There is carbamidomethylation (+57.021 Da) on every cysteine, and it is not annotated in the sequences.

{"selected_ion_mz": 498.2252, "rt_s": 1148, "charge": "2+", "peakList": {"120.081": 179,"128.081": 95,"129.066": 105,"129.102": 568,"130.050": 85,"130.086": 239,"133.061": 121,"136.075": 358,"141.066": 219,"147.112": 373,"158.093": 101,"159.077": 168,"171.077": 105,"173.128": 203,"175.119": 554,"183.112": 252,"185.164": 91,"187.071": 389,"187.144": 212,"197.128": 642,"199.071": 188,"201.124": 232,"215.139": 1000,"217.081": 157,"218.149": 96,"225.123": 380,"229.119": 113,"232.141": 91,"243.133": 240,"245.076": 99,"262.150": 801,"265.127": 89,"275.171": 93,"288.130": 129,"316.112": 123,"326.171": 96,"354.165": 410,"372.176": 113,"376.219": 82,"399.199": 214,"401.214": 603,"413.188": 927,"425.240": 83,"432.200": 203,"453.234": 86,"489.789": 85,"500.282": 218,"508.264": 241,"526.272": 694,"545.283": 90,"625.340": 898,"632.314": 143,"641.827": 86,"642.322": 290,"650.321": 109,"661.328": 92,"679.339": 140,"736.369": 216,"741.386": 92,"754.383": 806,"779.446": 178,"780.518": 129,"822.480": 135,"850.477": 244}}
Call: ESESLW(diox)GR
Conf.: low
Measured neutral mass: 994.436 Da
Explained peaks:
y1-NH3	158.093
y1	175.119
b2-H2O	199.071
b2	217.081
y2	232.141
y3-H2O	432.200
y4-H2O	545.283
y5-H2O	632.314
y5	650.321

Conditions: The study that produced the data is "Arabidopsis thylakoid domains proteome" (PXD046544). Sample species: Arabidopsis thaliana. Protein cleavage by trypsin. The mass spectrometer used was Q Exactive, with HCD as the fragmentation method.